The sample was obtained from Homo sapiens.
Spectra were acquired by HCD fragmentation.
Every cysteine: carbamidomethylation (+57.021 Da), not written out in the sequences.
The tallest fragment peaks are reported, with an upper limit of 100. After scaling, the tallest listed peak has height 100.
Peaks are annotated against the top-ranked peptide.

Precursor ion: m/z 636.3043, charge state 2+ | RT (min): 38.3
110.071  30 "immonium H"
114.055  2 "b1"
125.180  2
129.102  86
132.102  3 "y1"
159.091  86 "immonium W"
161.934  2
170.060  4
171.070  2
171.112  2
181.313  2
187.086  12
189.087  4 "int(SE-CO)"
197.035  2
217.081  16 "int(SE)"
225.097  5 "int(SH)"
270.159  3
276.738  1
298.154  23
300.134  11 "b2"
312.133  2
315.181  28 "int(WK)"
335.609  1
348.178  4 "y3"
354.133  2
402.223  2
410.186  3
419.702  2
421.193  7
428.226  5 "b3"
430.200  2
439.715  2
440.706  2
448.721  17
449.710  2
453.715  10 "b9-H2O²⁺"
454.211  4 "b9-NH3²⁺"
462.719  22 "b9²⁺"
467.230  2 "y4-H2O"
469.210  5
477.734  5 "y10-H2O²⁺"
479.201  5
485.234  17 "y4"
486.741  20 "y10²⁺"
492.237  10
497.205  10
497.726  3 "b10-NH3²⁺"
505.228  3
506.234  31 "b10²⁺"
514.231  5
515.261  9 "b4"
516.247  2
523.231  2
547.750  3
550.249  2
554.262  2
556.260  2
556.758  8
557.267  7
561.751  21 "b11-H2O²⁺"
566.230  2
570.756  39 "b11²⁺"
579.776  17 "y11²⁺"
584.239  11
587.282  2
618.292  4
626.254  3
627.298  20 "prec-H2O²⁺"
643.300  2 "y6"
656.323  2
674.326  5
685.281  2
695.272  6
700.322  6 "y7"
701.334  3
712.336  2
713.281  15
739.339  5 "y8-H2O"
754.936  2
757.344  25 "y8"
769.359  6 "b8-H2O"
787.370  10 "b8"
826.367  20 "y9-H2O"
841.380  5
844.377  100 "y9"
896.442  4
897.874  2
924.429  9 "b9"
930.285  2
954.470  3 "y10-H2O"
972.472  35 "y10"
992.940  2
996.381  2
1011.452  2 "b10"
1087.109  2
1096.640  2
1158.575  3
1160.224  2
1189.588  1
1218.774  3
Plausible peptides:
1. (ac)-AWKSGGASHSEL (99%)
Monoisotopic mass: 1270.5942 Da
Explained intensity: 66%
Protein's organism: Homo sapiens